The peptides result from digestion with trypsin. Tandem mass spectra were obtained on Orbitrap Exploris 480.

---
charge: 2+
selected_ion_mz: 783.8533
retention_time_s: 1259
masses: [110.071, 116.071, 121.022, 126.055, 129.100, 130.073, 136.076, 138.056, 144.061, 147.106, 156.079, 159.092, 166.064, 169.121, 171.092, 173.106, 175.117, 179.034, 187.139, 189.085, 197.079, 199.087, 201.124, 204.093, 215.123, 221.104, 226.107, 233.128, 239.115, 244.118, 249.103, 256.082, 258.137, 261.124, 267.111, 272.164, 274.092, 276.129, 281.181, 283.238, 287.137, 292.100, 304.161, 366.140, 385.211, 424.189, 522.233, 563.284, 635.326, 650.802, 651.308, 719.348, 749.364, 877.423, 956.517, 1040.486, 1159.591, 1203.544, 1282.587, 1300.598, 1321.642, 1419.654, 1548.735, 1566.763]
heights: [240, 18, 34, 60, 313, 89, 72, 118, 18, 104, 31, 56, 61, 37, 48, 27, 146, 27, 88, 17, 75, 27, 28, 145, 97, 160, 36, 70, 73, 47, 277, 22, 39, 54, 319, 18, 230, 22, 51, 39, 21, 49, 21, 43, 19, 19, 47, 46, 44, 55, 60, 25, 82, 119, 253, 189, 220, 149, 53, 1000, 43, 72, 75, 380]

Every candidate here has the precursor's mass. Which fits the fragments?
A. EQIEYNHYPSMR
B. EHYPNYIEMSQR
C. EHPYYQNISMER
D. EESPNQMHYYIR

C, namely EHPYYQNISMER. Ion matches (b and y): 1 for A, 5 for B, 11 for C and 1 for D.

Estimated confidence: confident, 99%
Labelled peaks: 110.07 (imm H); 136.08 (imm Y); 175.12 (y(1)); 201.12 (internal-IS); 233.13 (internal-PY-CO); 239.12 (a(2)); 249.10 (b(2)-H2O); 261.12 (internal-PY); 267.11 (b(2)); 287.14 (y(2)-NH3); 304.16 (y(2)); 424.19 (internal-PYY); 522.23 (y(4)); 635.33 (y(5)); 650.80 (y(10)²⁺); 651.31 (y(10)²⁺ M+1); 749.36 (y(6)); 877.42 (y(7)); 1040.49 (y(8)); 1203.54 (y(9)); 1282.59 (y(10)-H2O); 1300.60 (y(10)); 1419.65 (y(11)-H2O)